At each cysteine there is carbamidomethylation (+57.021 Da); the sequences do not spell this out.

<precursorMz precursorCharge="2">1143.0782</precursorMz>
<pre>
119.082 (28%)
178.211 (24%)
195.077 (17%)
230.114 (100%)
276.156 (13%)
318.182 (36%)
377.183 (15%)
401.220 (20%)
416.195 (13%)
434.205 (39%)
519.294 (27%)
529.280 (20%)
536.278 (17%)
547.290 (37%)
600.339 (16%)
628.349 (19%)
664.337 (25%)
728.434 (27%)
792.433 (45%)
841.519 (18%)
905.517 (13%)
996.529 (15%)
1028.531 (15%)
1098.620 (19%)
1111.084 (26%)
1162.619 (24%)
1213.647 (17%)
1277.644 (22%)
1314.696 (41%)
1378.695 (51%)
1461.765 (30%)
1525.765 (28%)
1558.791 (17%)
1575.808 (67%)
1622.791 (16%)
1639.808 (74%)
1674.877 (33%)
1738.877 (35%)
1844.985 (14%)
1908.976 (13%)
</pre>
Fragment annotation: 276.156 = y2 +EK, 536.278 = y4 +M[+15.9949]I, 664.337 = y5 +Q, 792.433 = y6 +K, 905.517 = y7 +I, 1162.619 = y9 +EQ, 1277.644 = y10 +D, 1378.695 = y11 +T, 1525.765 = y12 +F, 1639.808 = y13 +N, 1738.877 = y14 +V, 1908.976 = y16 +GL, 1028.531 = y17++ +F, 230.114 = b2 +TQ, 377.183 = b3 +F, 434.205 = b4 +G, 547.290 = b5 +L, 600.339 = y5-CH4SO, 728.434 = y6-CH4SO, 841.519 = y7-CH4SO, 1098.620 = y9-CH4SO, 1213.647 = y10-CH4SO, 1314.696 = y11-CH4SO, 1461.765 = y12-CH4SO, 1575.808 = y13-CH4SO, 1622.791 = y13-NH3, 1674.877 = y14-CH4SO, 1844.985 = y16-CH4SO, 996.529 = y17-CH4SO++, 416.195 = b4-H2O, 529.280 = b5-H2O, 628.349 = b6-H2O, 519.294 = a5, 1111.084 = prec-CH4SO++, 318.182 = internal-FGL
Possible identities:
  TQFGLVNFTDEQIKQM[+15.9949]IEK (confident)
PTMs: oxidation on M16
Theoretical neutral mass: 2284.1409 Da
Mass error: +0.4 ppm
Explained intensity: 91%
Bonds covered: 14 of 18
Measured neutral mass: 2284.142 Da
Residues whose order the peaks leave open: T1-Q2, E11-Q12, M16-I17, E18-K19

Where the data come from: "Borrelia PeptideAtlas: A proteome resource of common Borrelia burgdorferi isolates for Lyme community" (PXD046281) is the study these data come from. Derived from Borreliella burgdorferi. Recorded for this sample: run type: fraction series; strain: B31-5A4; extract: total proteome, high pH reversed-phase fractionation; fraction: fraction 8.